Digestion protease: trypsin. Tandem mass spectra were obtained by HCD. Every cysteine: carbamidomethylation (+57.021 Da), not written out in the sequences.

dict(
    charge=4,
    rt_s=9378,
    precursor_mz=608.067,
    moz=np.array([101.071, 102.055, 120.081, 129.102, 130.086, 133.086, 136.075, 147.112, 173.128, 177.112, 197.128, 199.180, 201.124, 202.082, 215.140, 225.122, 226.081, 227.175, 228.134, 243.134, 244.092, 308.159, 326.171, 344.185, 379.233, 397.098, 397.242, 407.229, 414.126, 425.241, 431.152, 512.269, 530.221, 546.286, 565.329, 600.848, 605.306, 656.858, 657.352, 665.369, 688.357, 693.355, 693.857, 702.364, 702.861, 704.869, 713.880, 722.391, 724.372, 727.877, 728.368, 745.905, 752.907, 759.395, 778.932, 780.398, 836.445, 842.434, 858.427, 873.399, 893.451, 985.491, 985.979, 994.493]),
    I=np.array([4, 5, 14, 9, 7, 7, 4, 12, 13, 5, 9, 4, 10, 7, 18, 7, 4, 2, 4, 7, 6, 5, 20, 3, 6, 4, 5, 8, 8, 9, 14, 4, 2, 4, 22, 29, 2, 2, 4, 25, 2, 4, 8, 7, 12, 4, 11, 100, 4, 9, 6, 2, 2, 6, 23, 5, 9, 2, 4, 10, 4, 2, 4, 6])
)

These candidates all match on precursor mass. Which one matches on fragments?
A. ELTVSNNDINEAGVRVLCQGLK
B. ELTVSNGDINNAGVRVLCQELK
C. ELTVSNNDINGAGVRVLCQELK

A; ELTVSNNDINEAGVRVLCQGLK.

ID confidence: secure
Annotation: 101.07 = Imm-Q, 102.06 = a1, 129.10 = y1-H2O, 130.09 = y1-NH3, 147.11 = y1, 173.13 = int(TV-CO), 201.12 = int(TV), 202.08 = int(SN), 215.14 = a2, 225.12 = b2-H2O, 226.08 = int(NE-H2O), 228.13 = int(IN), 243.13 = b2, 244.09 = int(NE), 326.17 = b3-H2O, 344.19 = b3, 425.24 = b4-H2O, 431.15 = int(SNND), 512.27 = b5-H2O, 565.33 = y10^2, 600.85 = y11^2, 605.31 = y5, 656.86 = y12-NH3^2, 665.37 = y12^2, 713.88 = y13-NH3^2, 722.39 = y13^2, 778.93 = y14^2, 836.45 = y15^2, 873.40 = b8, 985.49 = y18-NH3^2